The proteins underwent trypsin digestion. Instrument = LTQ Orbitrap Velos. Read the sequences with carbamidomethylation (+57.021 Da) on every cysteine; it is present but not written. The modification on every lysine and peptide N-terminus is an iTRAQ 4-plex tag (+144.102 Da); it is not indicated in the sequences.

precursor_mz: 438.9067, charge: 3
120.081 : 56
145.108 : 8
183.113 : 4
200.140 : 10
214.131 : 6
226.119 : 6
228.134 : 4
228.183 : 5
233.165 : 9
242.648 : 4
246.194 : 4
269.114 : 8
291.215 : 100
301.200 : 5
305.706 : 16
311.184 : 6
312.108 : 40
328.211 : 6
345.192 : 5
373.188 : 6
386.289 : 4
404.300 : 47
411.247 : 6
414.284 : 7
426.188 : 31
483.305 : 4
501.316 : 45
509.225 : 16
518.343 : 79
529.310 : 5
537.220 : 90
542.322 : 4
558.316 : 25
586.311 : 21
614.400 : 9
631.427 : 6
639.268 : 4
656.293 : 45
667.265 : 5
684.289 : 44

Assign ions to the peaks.
| m/z | ion |
|---|---|
| 291.215 | y1 +K |
| 404.300 | y2 +L |
| 518.343 | y3 +N |
| 631.427 | y4 +I |
| 312.108 | b1 +S(ph) |
| 537.220 | b3 +PQ |
| 684.289 | b4 +F |
| 386.289 | y2-H2O |
| 501.316 | y3-NH3 |
| 614.400 | y4-NH3 |
| 311.184 | b2-H3PO4 |
| 586.311 | b4-H3PO4 |
| 667.265 | b4-NH3 |
| 509.225 | a3 |
| 656.293 | a4 |
| 200.140 | int(IN-CO) |
| 226.119 | int(PQ) |
| 228.134 | int(IN) |
| 373.188 | int(PQF) |
| 120.081 | imm. F |
| 145.108 | whole tag |

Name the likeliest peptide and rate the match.
1) S(ph)PQFINLK (0.99)

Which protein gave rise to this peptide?
PHD finger protein 3 (PHF3, Q92576), residues 1642 to 1649.